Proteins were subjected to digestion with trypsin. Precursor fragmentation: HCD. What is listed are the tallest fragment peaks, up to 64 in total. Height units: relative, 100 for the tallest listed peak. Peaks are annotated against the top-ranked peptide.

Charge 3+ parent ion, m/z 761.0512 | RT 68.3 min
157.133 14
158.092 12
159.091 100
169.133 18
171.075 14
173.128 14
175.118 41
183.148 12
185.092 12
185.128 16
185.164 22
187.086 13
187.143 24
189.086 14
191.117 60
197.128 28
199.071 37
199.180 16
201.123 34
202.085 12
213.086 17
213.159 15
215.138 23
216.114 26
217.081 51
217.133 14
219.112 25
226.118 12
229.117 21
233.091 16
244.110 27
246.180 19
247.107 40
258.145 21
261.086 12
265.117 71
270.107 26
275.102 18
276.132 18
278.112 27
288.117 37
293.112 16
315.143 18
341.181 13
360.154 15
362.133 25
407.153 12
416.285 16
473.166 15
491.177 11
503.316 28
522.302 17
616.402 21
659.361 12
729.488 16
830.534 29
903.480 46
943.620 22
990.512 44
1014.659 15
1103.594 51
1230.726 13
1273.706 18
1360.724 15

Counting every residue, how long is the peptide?
21 amino acid residues.

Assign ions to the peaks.
- y1, 175.118
- y4, 522.302
- y5, 659.361
- y7, 903.480
- y8, 990.512
- y9, 1103.594
- y11, 1273.706
- y12, 1360.724
- b2, 219.112
- b3, 276.132
- y1-NH3, 158.092
- a2, 191.117
- int(SGI), 258.145
- int(ATD-H2O), 270.107
- int(ATD), 288.117
- int(GWA), 315.143
- Imm-W, 159.091

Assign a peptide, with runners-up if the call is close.
AFGWAATDTSGILSPFHFSIR
Match probability: 0.99

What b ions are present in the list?
b2 and b3.

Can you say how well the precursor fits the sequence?
The m/z calculates to 761.0515, so the error is -0.4 ppm.

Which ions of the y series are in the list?
y1, y4, y5, y7, y8, y9, y11 and y12.

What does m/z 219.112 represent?
The signal at m/z 219.112 is annotated b2: the first 2 residues (AF), charge 1+.